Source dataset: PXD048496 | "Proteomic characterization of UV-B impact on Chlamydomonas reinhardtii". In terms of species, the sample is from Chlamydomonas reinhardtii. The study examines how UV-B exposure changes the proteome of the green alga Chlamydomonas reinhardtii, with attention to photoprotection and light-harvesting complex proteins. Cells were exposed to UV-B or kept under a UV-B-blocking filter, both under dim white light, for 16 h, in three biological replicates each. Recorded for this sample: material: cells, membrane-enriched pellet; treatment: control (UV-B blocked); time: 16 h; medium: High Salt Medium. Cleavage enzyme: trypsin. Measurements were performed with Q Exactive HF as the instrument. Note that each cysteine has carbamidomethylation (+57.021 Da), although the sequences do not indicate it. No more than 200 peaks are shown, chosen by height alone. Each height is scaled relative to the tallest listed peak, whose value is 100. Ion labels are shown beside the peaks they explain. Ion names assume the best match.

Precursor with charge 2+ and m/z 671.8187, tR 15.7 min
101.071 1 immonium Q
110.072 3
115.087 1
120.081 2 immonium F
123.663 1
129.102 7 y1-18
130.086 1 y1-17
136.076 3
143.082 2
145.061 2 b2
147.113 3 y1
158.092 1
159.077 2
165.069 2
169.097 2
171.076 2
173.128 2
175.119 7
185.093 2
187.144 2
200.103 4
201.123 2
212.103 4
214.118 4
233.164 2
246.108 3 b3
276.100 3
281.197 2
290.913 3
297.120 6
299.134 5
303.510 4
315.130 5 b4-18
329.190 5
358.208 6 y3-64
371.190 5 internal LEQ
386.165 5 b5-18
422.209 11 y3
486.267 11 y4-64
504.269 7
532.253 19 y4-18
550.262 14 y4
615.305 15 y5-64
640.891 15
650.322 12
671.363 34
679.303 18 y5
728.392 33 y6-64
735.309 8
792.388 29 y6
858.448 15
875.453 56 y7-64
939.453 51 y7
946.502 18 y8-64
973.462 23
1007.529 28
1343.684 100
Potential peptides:
* SGTSAFLEQM[+15.9949]QK: near certain, 99%
Chemical formula: C56H91N15O21S
Calculated monoisotopic mass: 1341.6235 Da
Precursor error: -0.5 ppm
Backbone bonds with an ion: 8 of 11
Organism: Chlamydomonas reinhardtii
Residues whose order the peaks leave open: S1-G2, S4-A5, M10-Q11